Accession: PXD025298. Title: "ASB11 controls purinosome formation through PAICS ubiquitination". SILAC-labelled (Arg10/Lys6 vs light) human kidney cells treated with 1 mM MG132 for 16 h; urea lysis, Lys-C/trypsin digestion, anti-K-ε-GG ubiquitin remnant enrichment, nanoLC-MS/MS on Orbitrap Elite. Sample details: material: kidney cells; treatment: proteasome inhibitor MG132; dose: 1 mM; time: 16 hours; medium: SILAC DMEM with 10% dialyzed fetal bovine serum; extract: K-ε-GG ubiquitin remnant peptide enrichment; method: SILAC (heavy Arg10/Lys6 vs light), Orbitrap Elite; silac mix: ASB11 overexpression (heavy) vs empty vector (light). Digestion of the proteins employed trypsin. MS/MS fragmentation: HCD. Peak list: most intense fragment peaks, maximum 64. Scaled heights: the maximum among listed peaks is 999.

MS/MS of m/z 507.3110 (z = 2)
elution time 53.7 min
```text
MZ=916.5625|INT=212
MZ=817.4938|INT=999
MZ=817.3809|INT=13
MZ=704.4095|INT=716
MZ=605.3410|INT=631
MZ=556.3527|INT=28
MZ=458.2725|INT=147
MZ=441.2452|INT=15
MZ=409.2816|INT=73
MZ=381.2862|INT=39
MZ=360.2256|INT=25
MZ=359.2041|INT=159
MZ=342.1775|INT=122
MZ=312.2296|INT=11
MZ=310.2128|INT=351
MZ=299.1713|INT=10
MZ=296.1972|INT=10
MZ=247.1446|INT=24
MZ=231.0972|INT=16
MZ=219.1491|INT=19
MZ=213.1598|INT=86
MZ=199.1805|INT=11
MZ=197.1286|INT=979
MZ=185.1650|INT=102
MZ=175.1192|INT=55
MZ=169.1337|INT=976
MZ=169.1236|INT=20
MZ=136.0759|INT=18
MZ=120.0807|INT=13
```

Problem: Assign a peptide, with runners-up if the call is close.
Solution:
1) PVIVFVPSR [confident]

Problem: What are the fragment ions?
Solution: y7 = 817.4938; b2 = 197.1286; a2 = 169.1337; y6 = 704.4095; y5 = 605.3410; b3 = 310.2128; y8 = 916.5625; y3 = 359.2041; y4 = 458.2725; y3-NH3 = 342.1775; internal-VI-CO = 185.1650; internal-VI = 213.1598; b4 = 409.2816; y1 = 175.1192; a4 = 381.2862; b5 = 556.3527; internal-IVF = 360.2256; internal-VF = 247.1446; internal-VF-CO = 219.1491; y4-NH3 = 441.2452; F immonium = 120.0807; internal-VIV = 312.2296

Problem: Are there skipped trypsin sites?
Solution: No missed sites.

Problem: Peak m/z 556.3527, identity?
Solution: m/z 556.3527: b5, the first 5 residues (PVIVF), charge 1+.